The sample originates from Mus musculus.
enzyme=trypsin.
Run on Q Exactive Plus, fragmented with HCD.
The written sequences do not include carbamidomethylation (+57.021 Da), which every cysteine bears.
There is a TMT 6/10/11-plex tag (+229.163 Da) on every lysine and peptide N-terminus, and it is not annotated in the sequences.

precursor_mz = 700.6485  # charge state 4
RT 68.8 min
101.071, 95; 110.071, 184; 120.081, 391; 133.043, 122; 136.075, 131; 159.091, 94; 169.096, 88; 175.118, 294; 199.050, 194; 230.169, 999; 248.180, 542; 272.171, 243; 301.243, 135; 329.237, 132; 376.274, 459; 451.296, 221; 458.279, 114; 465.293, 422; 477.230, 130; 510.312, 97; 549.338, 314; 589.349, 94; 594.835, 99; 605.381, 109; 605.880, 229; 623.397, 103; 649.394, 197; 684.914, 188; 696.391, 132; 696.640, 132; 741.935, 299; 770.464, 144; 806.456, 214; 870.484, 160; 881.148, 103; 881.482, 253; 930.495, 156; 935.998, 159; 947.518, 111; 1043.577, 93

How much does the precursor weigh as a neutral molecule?
The neutral mass is 2798.565 Da, from (m/z − 1.00728) × 4.

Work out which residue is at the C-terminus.
R (arginine).

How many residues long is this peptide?
A total of 20 residues.

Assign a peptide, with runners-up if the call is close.
VENKPALSANEQLCFLVRPR (0.99)

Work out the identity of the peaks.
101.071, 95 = immonium Q; 110.071, 184 = unknown; 120.081, 391 = immonium F; 133.043, 122 = immonium C(cam); 136.075, 131 = unknown; 159.091, 94 = unknown; 169.096, 88 = int(PA); 175.118, 294 = y1; 199.050, 194 = unknown; 230.169, 999 = tag ion; 248.180, 542 = unknown; 272.171, 243 = y2; 301.243, 135 = a1; 329.237, 132 = b1; 376.274, 459 = unknown; 451.296, 221 = unknown; 458.279, 114 = b2; 465.293, 422 = b4(2+); 477.230, 130 = unknown; 510.312, 97 = y4-17; 549.338, 314 = b6(2+); 589.349, 94 = unknown; 594.835, 99 = y9(2+); 605.381, 109 = unknown; 605.880, 229 = b7(2+); 623.397, 103 = y5-17; 649.394, 197 = b8(2+); 684.914, 188 = b9(2+); 696.391, 132 = p-17(4+); 696.640, 132 = p-17(4+)+i; 741.935, 299 = b10(2+); 770.464, 144 = y6-17; 806.456, 214 = b11(2+); 870.484, 160 = b12(2+); 881.148, 103 = unknown; 881.482, 253 = unknown; 930.495, 156 = y7-17; 935.998, 159 = y16(2+); 947.518, 111 = y7; 1043.577, 93 = y8-17

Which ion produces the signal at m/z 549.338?
The m/z 549.338 peak is b6(2+), meaning the first 6 residues (VENKPA), charge 2+.